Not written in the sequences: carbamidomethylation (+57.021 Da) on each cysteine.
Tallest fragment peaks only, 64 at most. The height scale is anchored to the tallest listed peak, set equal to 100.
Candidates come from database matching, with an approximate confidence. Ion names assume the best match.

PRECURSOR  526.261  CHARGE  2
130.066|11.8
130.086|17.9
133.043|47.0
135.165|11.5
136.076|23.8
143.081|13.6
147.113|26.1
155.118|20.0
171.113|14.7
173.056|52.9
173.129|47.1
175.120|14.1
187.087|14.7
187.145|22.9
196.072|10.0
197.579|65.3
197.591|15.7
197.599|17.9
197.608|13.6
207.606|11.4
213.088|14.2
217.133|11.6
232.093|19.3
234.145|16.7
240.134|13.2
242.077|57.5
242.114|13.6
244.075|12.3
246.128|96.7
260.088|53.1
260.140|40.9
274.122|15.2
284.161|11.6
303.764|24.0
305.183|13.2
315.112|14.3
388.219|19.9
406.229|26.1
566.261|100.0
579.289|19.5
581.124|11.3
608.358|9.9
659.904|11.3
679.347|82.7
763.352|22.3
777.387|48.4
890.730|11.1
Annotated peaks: y(1)-NH3+ (130.086), Imm-C(cam) (133.043), y(1)+ (147.113), b(2)+ (173.056), a(3)+ (232.093), y(2)+ (234.145), b(3)-H2O+ (242.077), b(3)+ (260.088), y(3)+ (305.183), y(4)-H2O+ (388.219), y(4)+ (406.229), y(5)+ (566.261), y(6)+ (679.347)
Interpretation: DGSLICTASK 99%
Calculated monoisotopic mass: 1050.5016 Da; Source protein: Coronin (CORO1C, A0A3Q2IEP2); Protein positions: 185-194; Measured neutral mass: 1050.507 Da

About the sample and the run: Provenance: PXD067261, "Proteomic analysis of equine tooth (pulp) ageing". The specimen is from Equus caballus. The sample: material: dental pulp of cheek tooth; extract: guanidine hydrochloride extract. The peptides come from proteins digested with trypsin. The experiment used Q Exactive HF as its mass spectrometer.